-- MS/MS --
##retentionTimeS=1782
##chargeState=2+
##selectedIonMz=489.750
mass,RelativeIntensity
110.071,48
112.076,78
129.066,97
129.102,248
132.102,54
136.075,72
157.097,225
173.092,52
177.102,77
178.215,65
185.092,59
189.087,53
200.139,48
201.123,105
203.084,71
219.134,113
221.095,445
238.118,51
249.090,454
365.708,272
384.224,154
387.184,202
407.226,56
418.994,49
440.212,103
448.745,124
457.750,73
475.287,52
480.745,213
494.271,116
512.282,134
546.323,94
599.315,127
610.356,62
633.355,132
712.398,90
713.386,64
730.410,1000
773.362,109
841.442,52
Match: M(ox)TPSAKQSL (99%)
Molecular formula: C40H71N11O15S; Monoisotopic mass: 977.4852 Da; Explained intensity: 68%; Bonds covered: 6 of 8; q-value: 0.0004; Protein: DNA-directed RNA polymerases I, II, and III subunit RPABC1 (POLR2E, P19388); Residues: 110-118; Order taken from the database: M1-T2, K6-Q7
Peak identities: 132.10 y1, 219.13 y2, 475.29 y4, 546.32 y5, 633.36 y6, 730.41 y7, 365.71 y7++, 249.09 b2, 201.12 y2-H2O, 712.40 y7-H2O, 713.39 y7-NH3, 407.23 y8-H2O++, 185.09 b2-CH4SO, 440.21 b5-CH4SO, 221.10 a2, 457.75 parent-CH4SO++, 480.75 parent-H2O++, 200.14 int(AK), 384.22 int(PSAK), 512.28 int(PSAKQ), 599.32 int(PSAKQS)

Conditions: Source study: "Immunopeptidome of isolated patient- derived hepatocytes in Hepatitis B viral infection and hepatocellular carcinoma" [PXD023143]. The sample derives from Homo sapiens. The study maps HLA class I peptides presented by primary hepatocytes isolated from liver tissue of patients with HBV infection and/or hepatocellular carcinoma, to find HBV-derived and tumour-associated antigen peptides for immunotherapy. Hepatocytes from tumour-free and tumour tissues were isolated without perfusion, HLA-I complexes were immunoprecipitated, and the eluted peptides were identified by LC-MS/MS. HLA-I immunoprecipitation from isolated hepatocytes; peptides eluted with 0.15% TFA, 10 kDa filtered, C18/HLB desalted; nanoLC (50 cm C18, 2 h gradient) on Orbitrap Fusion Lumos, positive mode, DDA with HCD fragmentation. Sample details: extract: HLA-I bound peptides (immunoprecipitation). Prep note: protease digestion skipped. Note that the data were acquired on Orbitrap Fusion Lumos with HCD fragmentation.